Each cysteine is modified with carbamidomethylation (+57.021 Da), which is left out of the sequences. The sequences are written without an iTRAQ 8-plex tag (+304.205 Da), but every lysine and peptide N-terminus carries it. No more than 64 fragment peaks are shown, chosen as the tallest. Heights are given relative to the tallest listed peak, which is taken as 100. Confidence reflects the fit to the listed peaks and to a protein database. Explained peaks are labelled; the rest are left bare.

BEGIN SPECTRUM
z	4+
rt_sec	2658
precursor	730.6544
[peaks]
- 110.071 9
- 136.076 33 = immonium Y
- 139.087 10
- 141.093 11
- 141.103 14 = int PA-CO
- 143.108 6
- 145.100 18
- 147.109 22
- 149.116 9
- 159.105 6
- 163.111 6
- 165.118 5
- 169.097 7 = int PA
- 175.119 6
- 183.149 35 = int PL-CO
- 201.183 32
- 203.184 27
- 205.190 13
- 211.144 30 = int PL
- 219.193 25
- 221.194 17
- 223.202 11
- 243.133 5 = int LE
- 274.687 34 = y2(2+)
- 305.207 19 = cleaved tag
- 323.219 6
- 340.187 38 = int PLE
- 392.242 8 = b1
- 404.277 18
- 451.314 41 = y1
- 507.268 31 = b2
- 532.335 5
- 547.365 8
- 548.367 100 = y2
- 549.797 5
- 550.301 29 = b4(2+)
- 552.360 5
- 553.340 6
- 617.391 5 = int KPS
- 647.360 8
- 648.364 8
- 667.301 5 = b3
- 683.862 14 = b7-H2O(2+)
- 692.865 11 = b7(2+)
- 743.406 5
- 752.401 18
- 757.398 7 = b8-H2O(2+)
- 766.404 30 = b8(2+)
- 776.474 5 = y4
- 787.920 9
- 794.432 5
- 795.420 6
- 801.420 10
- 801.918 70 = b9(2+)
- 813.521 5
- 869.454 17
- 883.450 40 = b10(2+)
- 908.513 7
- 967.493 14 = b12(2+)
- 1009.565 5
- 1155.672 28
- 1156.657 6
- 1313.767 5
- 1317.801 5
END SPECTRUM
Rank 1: SN[Deamidated]CKPSTFAYPAPLEVPK (almost certain)
Modified residues: deamidation on N2 | Chemical formula: C112[13C]21H211N30[15N]3O37S | Mass error: -3.3 ppm | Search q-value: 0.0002

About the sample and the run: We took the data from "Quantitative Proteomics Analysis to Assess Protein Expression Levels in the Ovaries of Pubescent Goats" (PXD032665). The sample originates from Capra hircus. Conditions of this sample: strain: Anhui white goat; material: ovary; itraq mix: prepubertal and pubertal ovaries. The peptides come from proteins digested with trypsin. For these measurements the instrument was Q Exactive HF.